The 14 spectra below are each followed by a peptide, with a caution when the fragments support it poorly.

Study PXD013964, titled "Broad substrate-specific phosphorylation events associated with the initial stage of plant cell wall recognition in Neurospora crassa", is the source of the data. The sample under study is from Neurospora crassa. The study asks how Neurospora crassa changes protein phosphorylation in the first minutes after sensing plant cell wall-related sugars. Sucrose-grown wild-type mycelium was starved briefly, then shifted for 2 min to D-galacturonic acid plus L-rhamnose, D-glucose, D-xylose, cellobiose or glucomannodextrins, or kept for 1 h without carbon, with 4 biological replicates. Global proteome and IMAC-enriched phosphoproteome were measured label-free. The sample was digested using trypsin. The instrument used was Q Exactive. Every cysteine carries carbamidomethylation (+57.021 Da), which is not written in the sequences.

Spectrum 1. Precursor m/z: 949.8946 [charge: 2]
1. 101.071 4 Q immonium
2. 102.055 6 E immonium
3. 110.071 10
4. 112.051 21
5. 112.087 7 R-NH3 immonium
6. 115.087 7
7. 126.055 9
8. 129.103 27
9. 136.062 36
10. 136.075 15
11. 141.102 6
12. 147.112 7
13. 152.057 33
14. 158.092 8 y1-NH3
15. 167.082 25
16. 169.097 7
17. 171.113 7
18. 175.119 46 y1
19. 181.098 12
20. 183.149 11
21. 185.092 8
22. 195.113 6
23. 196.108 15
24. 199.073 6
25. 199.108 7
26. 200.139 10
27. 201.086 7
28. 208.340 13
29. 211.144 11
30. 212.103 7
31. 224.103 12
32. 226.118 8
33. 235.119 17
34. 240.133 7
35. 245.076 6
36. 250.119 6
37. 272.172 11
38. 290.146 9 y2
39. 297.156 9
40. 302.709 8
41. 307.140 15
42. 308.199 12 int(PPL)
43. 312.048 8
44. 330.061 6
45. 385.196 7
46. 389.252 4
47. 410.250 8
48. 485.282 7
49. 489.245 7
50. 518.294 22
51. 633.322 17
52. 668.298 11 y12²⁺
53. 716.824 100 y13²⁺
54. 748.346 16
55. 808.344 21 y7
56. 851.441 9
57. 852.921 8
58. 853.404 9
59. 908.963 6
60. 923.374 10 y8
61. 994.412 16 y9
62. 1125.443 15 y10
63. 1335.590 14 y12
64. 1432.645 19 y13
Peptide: TS[+79.9663]PTPPLMADSSSQEDR (75%) or TSPT[+79.9663]PPLMADSSSQEDR (20%)
These differ only in where the modification sits.

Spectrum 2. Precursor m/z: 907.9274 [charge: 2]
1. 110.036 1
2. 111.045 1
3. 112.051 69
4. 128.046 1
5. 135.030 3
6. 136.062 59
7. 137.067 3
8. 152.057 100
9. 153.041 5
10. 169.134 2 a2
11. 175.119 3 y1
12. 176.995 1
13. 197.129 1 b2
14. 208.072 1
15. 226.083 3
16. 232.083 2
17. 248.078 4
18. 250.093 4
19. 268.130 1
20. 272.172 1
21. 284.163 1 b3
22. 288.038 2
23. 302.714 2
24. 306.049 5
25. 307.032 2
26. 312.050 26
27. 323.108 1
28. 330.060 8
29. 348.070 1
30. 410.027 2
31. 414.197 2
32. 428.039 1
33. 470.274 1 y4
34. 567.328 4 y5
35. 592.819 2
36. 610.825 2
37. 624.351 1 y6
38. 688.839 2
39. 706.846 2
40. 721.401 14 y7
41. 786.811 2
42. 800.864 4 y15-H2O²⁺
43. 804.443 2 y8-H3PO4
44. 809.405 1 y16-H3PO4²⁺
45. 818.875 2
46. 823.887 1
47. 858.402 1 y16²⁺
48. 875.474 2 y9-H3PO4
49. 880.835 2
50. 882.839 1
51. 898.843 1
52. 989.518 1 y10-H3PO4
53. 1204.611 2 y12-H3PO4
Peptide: VPSTQSQNAT[+79.9663]PGPPPTR (90%)

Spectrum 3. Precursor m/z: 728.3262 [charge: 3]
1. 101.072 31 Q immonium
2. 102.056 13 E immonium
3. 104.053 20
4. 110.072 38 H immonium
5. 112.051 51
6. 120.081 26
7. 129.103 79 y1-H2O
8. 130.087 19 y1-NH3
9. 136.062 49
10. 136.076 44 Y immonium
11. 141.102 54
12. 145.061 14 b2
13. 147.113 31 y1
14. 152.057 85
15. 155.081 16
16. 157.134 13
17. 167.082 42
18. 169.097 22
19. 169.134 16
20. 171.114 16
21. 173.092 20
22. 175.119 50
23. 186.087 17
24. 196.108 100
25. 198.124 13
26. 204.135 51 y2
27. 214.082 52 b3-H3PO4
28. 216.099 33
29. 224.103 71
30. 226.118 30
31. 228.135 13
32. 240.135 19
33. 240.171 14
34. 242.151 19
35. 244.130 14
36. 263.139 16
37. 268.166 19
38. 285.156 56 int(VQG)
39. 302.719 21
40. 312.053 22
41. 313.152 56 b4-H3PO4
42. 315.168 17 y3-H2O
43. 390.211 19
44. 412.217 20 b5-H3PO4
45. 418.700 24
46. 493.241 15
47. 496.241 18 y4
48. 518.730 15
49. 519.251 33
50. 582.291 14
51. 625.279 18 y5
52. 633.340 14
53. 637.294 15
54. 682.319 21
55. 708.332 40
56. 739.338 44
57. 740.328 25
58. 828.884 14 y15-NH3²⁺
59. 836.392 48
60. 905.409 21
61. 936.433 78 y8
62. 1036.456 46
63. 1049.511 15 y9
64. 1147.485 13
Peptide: SGS[+79.9663]VVQGNTSHLPVDEYEGK (75%) or SGSVVQGNTS[+79.9663]HLPVDEYEGK (10%) or S[+79.9663]GSVVQGNTSHLPVDEYEGK (5%) or SGSVVQGNT[+79.9663]SHLPVDEYEGK (5%)
These differ only in where the modification sits.

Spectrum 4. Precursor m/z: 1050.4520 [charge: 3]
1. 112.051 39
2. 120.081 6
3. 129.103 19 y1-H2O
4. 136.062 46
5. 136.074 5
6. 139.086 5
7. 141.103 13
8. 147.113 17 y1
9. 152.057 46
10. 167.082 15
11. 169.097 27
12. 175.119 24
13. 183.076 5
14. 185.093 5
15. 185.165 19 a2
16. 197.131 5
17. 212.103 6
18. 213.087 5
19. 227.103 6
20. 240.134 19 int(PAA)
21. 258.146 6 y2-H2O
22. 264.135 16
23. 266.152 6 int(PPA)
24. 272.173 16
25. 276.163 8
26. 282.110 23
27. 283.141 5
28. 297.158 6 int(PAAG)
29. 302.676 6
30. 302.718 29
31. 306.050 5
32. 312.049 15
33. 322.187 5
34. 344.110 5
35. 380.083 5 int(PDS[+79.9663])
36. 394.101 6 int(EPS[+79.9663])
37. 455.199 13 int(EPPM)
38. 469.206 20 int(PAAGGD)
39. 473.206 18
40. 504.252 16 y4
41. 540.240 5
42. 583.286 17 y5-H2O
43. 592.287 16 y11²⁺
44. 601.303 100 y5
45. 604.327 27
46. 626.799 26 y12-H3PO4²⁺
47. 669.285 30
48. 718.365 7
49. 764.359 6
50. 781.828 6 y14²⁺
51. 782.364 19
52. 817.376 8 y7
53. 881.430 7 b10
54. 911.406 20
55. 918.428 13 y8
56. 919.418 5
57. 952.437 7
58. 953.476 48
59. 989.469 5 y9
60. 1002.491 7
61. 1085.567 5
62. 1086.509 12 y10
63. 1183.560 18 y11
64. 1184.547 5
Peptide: VIPAAGGDAEIEPS[+79.9663]EAPDS[+79.9663]PPATSEPPMEK (90%)

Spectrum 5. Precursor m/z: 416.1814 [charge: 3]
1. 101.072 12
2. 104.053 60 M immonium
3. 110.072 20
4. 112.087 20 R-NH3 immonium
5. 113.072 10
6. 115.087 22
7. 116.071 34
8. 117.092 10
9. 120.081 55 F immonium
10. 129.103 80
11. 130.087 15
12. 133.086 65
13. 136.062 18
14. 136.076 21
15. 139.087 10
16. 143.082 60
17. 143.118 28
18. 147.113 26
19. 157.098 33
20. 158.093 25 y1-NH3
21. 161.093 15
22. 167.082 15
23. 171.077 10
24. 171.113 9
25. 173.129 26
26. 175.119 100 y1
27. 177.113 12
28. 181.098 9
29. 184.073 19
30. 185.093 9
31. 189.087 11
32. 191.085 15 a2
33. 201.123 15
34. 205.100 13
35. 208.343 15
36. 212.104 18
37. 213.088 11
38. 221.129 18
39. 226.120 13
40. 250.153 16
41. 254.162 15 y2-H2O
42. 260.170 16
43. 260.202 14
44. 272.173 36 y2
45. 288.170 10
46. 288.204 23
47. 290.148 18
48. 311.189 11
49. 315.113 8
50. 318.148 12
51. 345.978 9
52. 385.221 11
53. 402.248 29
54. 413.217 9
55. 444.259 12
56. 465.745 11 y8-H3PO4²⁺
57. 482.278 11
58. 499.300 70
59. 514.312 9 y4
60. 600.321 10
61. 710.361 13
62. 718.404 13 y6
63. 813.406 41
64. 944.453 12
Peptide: SMT[+79.9663]EGFNKPR (80%) or S[+79.9663]MTEGFNKPR (15%)
These differ only in where the modification sits.

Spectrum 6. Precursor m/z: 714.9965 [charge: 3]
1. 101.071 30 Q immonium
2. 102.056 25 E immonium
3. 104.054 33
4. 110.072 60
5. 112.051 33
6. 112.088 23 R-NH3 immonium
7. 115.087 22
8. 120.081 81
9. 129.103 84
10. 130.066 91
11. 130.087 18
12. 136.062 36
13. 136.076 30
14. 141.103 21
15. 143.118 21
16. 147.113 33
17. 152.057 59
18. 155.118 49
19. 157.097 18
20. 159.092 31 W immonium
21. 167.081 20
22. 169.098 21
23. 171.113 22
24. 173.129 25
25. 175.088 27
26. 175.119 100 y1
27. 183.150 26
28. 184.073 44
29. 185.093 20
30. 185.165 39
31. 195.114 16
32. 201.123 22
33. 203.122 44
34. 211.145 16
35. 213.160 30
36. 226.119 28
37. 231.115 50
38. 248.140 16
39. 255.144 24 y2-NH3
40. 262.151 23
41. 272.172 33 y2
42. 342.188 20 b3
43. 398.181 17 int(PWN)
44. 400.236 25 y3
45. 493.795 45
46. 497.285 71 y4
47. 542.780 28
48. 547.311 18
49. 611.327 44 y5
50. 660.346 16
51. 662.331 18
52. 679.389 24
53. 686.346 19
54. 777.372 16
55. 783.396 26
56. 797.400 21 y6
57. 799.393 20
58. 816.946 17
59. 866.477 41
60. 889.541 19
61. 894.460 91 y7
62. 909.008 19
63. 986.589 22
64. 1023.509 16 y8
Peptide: ANRPQS[+79.9663]WTVEPWNPQPR (65%) or ANRPQSWT[+79.9663]VEPWNPQPR (25%)
These differ only in where the modification sits.

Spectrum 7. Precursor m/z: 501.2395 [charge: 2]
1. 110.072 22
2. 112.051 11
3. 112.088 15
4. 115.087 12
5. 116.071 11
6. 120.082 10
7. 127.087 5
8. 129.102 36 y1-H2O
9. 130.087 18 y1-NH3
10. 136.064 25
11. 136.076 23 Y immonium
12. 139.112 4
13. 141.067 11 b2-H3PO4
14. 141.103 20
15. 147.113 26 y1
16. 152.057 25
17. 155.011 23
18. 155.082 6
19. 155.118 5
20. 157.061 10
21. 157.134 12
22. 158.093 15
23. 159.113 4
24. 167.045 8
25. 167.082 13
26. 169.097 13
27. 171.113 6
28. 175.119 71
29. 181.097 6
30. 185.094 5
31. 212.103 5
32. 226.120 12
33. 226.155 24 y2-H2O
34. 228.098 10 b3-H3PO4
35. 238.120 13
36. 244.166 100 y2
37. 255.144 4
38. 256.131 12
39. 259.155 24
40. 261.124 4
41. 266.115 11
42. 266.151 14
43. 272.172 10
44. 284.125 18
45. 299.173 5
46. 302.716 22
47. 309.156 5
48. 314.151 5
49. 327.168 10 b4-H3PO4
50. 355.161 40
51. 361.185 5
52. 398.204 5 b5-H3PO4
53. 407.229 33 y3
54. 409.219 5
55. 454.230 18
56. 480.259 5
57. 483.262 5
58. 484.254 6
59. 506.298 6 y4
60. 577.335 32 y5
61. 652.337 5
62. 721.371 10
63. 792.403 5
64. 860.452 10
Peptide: AS[+79.9663]SVAVYPK (70%) or ASS[+79.9663]VAVYPK (25%)
These differ only in where the modification sits.

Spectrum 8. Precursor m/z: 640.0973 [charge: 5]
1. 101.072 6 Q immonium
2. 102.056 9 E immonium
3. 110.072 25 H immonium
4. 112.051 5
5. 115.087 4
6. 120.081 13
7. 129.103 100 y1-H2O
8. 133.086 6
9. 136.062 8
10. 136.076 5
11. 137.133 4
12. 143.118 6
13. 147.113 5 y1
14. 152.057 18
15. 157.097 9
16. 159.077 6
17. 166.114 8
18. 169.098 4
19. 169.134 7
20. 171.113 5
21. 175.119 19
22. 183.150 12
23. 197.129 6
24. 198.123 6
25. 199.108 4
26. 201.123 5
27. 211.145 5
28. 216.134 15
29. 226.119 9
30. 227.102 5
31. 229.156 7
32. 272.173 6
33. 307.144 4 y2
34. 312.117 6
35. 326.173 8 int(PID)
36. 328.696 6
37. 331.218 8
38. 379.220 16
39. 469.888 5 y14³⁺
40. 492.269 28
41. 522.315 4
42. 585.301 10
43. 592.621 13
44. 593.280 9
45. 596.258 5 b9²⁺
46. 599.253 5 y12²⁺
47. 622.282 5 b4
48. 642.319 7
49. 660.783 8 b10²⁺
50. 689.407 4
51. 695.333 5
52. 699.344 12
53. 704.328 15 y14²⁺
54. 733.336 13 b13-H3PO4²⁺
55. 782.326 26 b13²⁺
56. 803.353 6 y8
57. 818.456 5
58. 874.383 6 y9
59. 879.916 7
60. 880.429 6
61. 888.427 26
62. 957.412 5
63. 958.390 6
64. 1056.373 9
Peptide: RRT[+79.9663]QPIDDEEAGDIIPLDAHAGGGHSTCK (90%)

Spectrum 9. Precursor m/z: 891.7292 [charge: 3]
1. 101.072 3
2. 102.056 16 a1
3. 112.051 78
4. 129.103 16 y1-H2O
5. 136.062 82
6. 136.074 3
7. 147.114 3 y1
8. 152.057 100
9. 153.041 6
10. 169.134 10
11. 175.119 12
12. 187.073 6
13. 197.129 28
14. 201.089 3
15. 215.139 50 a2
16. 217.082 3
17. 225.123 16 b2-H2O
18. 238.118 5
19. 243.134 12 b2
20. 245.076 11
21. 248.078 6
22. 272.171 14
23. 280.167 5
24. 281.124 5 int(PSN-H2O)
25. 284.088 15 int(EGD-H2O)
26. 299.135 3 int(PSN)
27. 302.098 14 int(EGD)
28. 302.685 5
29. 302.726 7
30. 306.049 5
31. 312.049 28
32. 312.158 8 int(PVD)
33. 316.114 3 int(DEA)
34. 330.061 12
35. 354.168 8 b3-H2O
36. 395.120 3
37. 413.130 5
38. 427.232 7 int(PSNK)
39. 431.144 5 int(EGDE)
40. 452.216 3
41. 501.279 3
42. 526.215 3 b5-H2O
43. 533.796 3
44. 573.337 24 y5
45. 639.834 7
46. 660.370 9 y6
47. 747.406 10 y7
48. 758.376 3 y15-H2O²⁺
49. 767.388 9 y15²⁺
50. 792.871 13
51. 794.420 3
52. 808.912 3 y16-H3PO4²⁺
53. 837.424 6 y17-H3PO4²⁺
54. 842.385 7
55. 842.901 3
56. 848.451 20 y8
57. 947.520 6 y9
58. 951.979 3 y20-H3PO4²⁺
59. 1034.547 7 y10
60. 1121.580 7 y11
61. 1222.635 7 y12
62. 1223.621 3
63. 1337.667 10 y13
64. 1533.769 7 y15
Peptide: ELEGDEAGTGT[+79.9663]PVDTSSVTSSPSNKK (99%)

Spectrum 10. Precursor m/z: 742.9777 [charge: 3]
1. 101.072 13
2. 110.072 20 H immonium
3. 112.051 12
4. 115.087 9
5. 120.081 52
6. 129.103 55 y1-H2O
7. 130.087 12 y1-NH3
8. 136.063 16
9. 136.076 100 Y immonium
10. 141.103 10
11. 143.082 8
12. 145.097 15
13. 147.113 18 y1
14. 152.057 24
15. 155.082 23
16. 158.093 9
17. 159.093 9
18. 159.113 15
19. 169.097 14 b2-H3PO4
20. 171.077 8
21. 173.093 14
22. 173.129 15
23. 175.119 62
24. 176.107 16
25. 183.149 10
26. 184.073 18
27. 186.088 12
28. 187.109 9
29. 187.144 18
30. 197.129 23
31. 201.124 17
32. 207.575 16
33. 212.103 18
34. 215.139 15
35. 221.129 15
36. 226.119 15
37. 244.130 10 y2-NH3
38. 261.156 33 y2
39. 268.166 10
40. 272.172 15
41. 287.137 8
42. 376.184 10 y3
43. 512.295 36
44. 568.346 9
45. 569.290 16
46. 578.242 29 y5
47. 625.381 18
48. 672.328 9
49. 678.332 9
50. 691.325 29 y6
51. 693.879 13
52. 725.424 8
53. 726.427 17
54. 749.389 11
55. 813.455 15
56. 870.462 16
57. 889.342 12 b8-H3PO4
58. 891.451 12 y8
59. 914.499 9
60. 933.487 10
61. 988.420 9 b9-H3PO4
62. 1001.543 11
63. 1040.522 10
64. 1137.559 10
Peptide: S[+79.9663]VSTHS[+79.9663]LDVYSSIISDDNK (25%) or SVS[+79.9663]THS[+79.9663]LDVYSSIISDDNK (20%) or S[+79.9663]VS[+79.9663]THSLDVYSSIISDDNK (15%) or SVST[+79.9663]HS[+79.9663]LDVYSSIISDDNK (10%)
These differ only in where the modification sits.

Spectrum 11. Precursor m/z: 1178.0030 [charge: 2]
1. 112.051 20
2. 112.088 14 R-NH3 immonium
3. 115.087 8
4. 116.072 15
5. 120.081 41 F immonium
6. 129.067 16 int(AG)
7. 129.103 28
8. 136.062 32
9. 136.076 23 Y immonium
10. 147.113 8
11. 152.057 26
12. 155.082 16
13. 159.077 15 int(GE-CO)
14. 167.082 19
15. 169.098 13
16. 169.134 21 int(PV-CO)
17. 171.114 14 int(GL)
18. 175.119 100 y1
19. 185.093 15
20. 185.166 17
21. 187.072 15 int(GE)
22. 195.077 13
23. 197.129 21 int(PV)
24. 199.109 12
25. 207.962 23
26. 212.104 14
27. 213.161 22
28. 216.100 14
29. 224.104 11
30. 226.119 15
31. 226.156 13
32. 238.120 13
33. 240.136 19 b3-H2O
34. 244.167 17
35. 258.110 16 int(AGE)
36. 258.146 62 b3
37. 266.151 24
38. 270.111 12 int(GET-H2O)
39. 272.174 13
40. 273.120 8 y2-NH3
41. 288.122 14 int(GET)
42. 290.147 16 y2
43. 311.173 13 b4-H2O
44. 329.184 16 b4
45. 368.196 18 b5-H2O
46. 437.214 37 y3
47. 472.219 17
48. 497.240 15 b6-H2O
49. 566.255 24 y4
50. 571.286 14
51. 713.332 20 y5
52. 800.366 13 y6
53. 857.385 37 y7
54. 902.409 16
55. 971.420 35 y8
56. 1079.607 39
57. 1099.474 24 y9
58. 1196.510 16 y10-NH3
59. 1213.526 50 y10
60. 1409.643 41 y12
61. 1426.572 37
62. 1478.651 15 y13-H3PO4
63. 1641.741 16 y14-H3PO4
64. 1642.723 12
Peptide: SGLAGETYS[+79.9663]PVNQNGSFEFDR (98%)

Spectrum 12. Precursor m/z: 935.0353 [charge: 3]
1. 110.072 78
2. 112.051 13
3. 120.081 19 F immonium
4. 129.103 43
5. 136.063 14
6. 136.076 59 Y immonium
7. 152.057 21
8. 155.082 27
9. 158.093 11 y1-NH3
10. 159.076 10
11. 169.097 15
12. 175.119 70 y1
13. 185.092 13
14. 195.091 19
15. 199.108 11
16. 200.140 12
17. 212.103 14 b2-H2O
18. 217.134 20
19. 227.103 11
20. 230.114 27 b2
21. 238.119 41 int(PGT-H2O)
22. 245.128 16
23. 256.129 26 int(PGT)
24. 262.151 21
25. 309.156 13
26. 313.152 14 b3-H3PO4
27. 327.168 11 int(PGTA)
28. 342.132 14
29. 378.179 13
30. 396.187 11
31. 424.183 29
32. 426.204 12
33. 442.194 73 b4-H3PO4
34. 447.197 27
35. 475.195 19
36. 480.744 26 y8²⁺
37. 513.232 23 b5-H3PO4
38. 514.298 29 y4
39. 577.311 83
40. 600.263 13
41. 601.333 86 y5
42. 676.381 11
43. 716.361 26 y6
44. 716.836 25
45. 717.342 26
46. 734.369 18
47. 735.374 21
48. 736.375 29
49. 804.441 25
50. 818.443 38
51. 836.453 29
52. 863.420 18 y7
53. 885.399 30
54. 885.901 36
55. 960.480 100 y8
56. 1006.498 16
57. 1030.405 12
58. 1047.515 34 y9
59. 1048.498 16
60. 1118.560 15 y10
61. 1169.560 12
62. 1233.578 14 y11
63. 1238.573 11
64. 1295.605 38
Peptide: TQT[+79.9663]EATSDS[+79.9663]YPGTADASPFDSPLER (25%) or TQTEATS[+79.9663]DS[+79.9663]YPGTADASPFDSPLER (10%) or TQTEATSDS[+79.9663]YPGT[+79.9663]ADASPFDSPLER (10%) or TQT[+79.9663]EATSDSYPGT[+79.9663]ADASPFDSPLER (10%)
These differ only in where the modification sits.

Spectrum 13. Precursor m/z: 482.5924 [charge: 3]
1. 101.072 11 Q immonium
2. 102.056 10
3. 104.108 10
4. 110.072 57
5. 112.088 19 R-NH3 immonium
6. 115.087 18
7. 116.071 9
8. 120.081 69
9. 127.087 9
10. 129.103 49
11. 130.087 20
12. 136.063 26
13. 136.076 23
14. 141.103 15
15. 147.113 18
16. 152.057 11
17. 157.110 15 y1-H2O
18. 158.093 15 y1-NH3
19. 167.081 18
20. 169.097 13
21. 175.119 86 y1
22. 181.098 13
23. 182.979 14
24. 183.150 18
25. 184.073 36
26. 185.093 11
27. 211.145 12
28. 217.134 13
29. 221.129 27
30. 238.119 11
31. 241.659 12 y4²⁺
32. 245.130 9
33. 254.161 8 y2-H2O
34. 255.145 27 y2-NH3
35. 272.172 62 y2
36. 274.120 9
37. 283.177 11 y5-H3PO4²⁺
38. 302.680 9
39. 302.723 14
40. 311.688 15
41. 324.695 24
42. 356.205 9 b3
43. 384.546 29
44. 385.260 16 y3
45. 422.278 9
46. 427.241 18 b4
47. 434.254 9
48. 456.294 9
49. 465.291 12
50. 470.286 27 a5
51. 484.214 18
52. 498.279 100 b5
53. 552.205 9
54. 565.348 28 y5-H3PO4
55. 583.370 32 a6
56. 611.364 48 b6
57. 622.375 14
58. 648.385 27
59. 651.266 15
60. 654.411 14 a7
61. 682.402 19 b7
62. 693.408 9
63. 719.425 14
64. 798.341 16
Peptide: RQAAAIATT[+79.9663]PIPR (95%)

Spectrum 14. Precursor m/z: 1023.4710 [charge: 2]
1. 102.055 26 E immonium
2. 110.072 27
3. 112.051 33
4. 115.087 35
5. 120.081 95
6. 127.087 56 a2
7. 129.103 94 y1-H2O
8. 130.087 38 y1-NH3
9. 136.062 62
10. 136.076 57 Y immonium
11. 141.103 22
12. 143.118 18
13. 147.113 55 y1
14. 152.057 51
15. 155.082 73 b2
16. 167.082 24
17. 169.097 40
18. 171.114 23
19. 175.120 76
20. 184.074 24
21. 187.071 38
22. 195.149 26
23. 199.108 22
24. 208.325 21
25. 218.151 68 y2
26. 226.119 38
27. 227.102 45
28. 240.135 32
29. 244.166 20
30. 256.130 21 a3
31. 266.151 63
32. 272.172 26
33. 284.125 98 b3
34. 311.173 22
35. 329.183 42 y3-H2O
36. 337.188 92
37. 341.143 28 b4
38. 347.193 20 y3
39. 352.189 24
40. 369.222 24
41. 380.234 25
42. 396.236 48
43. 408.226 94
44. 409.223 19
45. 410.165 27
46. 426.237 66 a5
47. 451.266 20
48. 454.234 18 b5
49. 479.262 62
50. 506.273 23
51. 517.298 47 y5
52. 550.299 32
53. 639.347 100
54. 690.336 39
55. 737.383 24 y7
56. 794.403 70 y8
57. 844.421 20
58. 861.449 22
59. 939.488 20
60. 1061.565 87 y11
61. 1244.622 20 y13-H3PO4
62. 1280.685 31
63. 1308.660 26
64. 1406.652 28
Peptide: GPEGLSYNS[+79.9663]PGLGGYGLEAK (75%) or GPEGLS[+79.9663]YNSPGLGGYGLEAK (10%)
These differ only in where the modification sits.